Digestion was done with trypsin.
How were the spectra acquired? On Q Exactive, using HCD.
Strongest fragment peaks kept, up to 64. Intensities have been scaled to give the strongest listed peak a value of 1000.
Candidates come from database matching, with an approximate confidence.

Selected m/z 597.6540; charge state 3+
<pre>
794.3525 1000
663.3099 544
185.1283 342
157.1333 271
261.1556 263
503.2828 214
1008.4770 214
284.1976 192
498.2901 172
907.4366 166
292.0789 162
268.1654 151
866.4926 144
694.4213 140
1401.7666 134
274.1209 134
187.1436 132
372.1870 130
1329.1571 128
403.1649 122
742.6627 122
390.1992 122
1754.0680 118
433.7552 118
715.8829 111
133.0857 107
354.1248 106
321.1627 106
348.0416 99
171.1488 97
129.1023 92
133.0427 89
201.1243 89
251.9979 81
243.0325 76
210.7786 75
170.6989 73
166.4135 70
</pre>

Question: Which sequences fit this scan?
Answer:
1. LAVVDLTATIMC(cam)LENK (0.99)

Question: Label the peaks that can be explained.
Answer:
ion	m/z
y1-H2O	129.10
imm C(cam)	133.04
a2	157.13
b2	185.13
y2	261.16
C(cam)L internal	274.12
b3	284.20
MC(cam) internal	292.08
y3-H2O	372.19
y3	390.20
C(cam)LE internal	403.16
b5	498.29
y4	503.28
y5	663.31
b7-H2O	694.42
y6	794.35
b9-H2O	866.49
y7	907.44
y8	1008.48
b13	1401.77

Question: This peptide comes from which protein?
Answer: Uridylate kinase (pyrH, B0MD61, Anaerostipes caccae), residues 195 to 210.

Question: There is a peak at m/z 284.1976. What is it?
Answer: m/z 284.1976 is assigned as b3, that is, the first 3 residues (LAV), charge 1+.

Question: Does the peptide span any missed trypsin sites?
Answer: Zero missed sites.

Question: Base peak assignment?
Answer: The peak at m/z 794.3525 is the ion y6, which here means the last 6 residues (MCLENK), charge 1+.